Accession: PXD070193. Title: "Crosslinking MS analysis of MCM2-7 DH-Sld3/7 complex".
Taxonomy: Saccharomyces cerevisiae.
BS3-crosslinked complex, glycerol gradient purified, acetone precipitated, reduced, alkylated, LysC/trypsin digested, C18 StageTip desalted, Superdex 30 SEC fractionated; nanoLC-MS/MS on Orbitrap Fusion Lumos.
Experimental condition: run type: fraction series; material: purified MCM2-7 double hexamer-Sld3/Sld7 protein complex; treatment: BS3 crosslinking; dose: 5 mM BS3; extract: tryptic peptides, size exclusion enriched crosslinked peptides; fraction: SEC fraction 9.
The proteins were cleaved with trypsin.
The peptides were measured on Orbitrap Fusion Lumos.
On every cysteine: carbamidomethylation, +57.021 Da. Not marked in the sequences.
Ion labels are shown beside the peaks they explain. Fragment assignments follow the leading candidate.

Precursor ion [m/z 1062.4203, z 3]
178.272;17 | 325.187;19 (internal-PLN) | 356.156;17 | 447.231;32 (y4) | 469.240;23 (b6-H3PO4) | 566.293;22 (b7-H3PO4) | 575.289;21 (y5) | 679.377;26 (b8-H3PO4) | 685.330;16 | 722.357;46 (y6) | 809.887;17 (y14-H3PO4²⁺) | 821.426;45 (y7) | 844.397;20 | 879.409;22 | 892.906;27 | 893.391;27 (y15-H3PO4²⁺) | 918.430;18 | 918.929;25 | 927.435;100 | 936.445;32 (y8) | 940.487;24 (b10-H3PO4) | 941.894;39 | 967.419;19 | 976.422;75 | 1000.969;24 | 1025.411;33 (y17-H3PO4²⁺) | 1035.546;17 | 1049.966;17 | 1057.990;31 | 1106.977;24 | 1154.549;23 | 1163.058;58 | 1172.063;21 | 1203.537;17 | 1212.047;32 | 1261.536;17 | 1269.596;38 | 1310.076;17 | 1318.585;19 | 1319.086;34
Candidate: AAIGSS[Phospho]PLNFPS[Phospho]S[Phospho]S[Phospho]QRQNSDVFQSQGR (speculative, 30%); else AAIGSS[Phospho]PLNFPS[Phospho]S[Phospho]SQRQNS[Phospho]DVFQSQGR (speculative, 30%); else AAIGS[Phospho]SPLNFPS[Phospho]S[Phospho]S[Phospho]QRQNSDVFQSQGR (speculative, 10%); else AAIGS[Phospho]SPLNFPS[Phospho]S[Phospho]SQRQNS[Phospho]DVFQSQGR (speculative, 10%)
Too few site-determining ions to place the modification firmly.
Protein's organism: Saccharomyces cerevisiae